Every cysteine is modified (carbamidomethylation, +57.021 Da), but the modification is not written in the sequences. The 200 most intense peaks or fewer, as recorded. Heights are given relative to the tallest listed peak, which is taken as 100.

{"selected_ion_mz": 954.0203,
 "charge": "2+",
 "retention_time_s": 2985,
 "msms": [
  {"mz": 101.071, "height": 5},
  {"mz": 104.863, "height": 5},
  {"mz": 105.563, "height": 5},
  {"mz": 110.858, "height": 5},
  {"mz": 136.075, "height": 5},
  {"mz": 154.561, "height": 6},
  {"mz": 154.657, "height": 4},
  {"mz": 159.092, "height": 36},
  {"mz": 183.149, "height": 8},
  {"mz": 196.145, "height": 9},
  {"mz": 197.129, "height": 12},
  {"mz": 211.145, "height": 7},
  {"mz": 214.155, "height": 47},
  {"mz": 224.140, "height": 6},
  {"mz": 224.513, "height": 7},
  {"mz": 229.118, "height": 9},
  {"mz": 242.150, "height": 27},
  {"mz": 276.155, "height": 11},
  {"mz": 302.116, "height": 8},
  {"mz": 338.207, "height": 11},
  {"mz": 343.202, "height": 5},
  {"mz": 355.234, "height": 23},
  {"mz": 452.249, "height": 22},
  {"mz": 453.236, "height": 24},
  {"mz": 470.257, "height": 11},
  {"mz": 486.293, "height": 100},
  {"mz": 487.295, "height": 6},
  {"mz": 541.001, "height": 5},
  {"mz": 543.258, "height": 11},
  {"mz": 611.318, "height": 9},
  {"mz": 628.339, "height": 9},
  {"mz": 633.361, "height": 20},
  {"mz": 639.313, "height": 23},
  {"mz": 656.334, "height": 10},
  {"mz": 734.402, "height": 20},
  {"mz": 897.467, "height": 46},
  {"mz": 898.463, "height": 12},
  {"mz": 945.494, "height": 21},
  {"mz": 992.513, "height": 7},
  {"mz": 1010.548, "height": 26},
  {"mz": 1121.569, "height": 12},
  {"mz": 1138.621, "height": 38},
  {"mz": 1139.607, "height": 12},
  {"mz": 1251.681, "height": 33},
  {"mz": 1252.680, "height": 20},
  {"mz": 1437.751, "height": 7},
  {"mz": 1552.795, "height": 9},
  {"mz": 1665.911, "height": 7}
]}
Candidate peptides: {"QLLDWLQIYTFPLEK": 0.99}
Mods: none
Elemental formula: C93H139N19O24
Error: +1.1 ppm
Protein: Amidohydrolase-related domain-containing protein (ANN_01836, A0ABQ8TWE7)
Position in protein: 118-132
Precursor neutral mass: 1906.026 Da
Order taken from the database: Q1-L2, P12-L13, E14-K15
Peak labels:
ion	m/z
a1	101.071
immonium Y	136.075
immonium W	159.092
int. PL-28	183.149
int. PL	211.145
a2	214.155
b2-18	224.140
int. LD	229.118
b2	242.150
y2	276.155
b3-17	338.207
b3	355.234
b4-18	452.249
b4-17	453.236
b4	470.257
y4	486.293
y4 iso1	487.295
a5	628.339
y5	633.361
b5-17	639.313
b5	656.334
y6	734.402
b7	897.467
precursor-17^2	945.494
b8	1010.548
y9-17	1121.569
y9	1138.621
y10	1251.681
y10 iso1	1252.680
y11	1437.751
y12	1552.795
y13	1665.911

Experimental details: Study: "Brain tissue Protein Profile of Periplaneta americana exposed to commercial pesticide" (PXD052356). Organism: Periplaneta americana. Conditions of this sample: material: brain tissue; treatment: commercial pesticide (Laxman Rekha). Enzyme: trypsin. MS2 spectra: HCD, acquired on Q Exactive.